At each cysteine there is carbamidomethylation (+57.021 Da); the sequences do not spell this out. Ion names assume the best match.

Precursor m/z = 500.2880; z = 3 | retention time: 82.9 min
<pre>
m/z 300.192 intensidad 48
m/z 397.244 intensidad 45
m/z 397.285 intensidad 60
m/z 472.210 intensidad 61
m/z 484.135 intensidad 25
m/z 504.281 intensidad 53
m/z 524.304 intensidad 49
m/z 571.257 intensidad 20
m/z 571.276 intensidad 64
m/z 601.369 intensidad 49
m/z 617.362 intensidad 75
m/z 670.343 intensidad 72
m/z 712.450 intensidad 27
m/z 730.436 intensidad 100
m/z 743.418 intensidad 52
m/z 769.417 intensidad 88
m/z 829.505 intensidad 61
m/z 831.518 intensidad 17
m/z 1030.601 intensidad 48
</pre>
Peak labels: {"504.281": "y4", "617.362": "y5 +L", "730.436": "y6 +I", "829.505": "y7 +V", "670.343": "b7", "769.417": "b8 +V"}
Putative IDs:
1. VGDVVEAVILTLDR: very likely, 90%
Mods: none
Chemical formula: C66H115N17O22
Theoretical neutral mass: 1497.8403 Da
Error: +1.3 ppm
Bond coverage: 4 of 13
Observed mass: 1497.842 Da
Order taken from the database: V1-A7, T11-R14

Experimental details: The sample was taken from Flavobacterium johnsoniae. Sample conditions: medium: CYE medium. The digesting enzyme was trypsin. The mass spectrometer was timsTOF Pro.